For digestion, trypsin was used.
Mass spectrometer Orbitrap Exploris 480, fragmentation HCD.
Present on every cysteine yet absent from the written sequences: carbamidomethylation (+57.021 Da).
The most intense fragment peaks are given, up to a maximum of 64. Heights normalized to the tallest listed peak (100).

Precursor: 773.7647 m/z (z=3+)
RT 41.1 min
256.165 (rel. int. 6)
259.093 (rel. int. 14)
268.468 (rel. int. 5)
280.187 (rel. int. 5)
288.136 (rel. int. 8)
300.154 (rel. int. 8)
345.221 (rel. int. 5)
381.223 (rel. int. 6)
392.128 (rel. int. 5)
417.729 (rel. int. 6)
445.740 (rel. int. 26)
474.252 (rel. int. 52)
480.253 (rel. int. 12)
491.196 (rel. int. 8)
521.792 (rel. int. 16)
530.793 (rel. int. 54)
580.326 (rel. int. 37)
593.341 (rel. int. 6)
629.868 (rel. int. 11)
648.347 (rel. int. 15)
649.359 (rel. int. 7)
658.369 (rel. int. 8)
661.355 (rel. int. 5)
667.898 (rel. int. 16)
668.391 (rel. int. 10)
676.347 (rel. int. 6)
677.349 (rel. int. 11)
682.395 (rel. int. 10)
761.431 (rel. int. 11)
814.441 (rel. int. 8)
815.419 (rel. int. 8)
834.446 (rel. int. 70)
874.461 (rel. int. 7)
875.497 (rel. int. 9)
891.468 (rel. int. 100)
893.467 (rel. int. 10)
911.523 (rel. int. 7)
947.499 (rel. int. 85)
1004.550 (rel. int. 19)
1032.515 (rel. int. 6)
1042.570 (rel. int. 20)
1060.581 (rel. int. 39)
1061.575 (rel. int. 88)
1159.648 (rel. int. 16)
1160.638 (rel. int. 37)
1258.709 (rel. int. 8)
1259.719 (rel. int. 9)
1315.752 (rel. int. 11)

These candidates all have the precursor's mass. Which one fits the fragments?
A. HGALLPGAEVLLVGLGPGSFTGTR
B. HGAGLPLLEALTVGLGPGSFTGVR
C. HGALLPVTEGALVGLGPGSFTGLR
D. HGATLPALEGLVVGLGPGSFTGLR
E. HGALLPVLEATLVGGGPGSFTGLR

(D)
The matched b and y ions number 0 for A, 0 for B, 14 for C, 24 for D and 5 for E.

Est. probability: 99%
Peak labels: y3 (345.221), y5 (593.341), y8 (834.446), y8++ (417.729), y9 (891.468), y10 (1004.550), y11 (1061.575), y12 (1160.638), y13 (1259.719), b5 (480.253), b7 (648.347), b8 (761.431), b8++ (381.223), b9++ (445.740), b10 (947.499), b10++ (474.252), b11 (1060.581), b11++ (530.793), b12 (1159.648), b12++ (580.326), b13 (1258.709), b13++ (629.868), b14 (1315.752), b14++ (658.369), y19-H2O++ (911.523), b11-H2O (1042.570), b11-H2O++ (521.792), b14-H2O++ (649.359), int VVG (256.165), int LEG (300.154)